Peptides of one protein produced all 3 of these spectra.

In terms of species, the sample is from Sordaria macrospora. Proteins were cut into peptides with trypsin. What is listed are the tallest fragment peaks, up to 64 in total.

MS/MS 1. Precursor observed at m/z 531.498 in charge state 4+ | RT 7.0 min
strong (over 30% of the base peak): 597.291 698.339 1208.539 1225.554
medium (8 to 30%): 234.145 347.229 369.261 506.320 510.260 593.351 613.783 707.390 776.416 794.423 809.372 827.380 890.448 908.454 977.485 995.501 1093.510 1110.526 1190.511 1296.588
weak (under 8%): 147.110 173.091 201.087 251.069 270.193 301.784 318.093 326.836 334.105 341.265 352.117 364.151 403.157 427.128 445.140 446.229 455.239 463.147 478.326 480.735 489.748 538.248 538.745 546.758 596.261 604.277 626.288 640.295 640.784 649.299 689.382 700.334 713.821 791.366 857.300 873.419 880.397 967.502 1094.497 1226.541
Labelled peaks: [(173.091, "internal AE-CO"), (201.087, "internal AE"), (234.145, "y2"), (251.069, "internal SM[Dioxidation]"), (270.193, "b2"), (318.093, "internal SDD"), (334.105, "internal TSM[Dioxidation]-H2O"), (341.265, "a3"), (347.229, "y3"), (352.117, "internal TSM[Dioxidation]"), (364.151, "internal SM[Dioxidation]I"), (369.261, "b3"), (403.157, "internal SNSN"), (446.229, "b8-NH3++"), (478.326, "a4"), (506.320, "b4"), (510.260, "y4"), (546.758, "b10-H2O++"), (593.351, "b5"), (597.291, "y5"), (604.277, "b11-H2O++"), (689.382, "b6-H2O"), (698.339, "y6"), (707.390, "b6"), (776.416, "b7-H2O"), (794.423, "b7"), (809.372, "y7-H2O"), (827.380, "y7"), (967.502, "a9"), (977.485, "b9-H2O"), (995.501, "b9"), (1093.510, "b10-NH3"), (1110.526, "b10"), (1225.554, "b11"), (1296.588, "b12")]
Sequence: RLVHSNSNSDDAETSM[Dioxidation]ISK [fairly confident, 90%]

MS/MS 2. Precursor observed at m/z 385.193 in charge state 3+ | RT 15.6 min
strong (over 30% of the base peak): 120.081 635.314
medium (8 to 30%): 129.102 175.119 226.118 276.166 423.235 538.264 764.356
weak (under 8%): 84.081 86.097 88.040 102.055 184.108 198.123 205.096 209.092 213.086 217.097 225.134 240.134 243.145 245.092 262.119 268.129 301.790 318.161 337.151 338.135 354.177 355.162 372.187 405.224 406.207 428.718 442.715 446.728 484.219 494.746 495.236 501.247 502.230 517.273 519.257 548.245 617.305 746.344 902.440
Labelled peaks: [(84.081, "immonium K-NH3"), (88.040, "immonium D"), (102.055, "immonium E"), (120.081, "immonium F"), (175.119, "y1"), (213.086, "internal PD"), (243.145, "internal NK"), (245.092, "b2-NH3"), (262.119, "b2"), (276.166, "y2"), (318.161, "y5++"), (354.177, "internal NKE-H2O"), (372.187, "internal NKE"), (405.224, "y3-H2O"), (406.207, "y3-NH3"), (423.235, "y3"), (446.728, "y7++"), (494.746, "y8-H2O++"), (495.236, "y8-NH3++"), (501.247, "b4-H2O"), (502.230, "b4-NH3"), (519.257, "b4"), (538.264, "y4"), (617.305, "y5-H2O"), (635.314, "y5"), (746.344, "y6-H2O"), (764.356, "y6")]
Sequence: FNKEPDFTR [confident, 99%]

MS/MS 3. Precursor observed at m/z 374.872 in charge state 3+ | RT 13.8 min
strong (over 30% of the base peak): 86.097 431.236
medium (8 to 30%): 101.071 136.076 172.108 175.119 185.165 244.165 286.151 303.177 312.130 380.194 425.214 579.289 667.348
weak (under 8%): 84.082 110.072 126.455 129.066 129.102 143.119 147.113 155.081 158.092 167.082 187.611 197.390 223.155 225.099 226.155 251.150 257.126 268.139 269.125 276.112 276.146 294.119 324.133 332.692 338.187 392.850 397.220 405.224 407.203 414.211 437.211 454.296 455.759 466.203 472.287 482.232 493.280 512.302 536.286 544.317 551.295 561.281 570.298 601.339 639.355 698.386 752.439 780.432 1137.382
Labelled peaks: [(86.097, "immonium L/I"), (101.071, "immonium Q"), (110.072, "immonium H"), (129.066, "internal GA"), (155.081, "internal PG"), (158.092, "y1-NH3"), (175.119, "y1"), (187.611, "y3++"), (223.155, "internal HL-CO"), (225.099, "internal SH"), (251.150, "internal HL"), (257.126, "internal GAQ"), (286.151, "y2-NH3"), (294.119, "b3-H2O"), (303.177, "y2"), (312.130, "b3"), (397.220, "a4"), (405.224, "internal HLPG"), (407.203, "b4-H2O"), (414.211, "y4-NH3"), (425.214, "b4"), (431.236, "y4"), (544.317, "y5"), (551.295, "a6"), (561.281, "b6-H2O"), (579.289, "b6"), (601.339, "y6")]
Sequence: SSHLPGIGAQR [confident, 99%]

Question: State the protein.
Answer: Cullin-1 (SMACR_07196, A0A8S8ZRM1).

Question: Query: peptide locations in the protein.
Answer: SSHLPGIGAQR (72-82), FNKEPDFTR (387-395), RLVHSNSNSDDAETSMISK (473-491).

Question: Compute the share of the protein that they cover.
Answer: 5% (39 of 776 residues).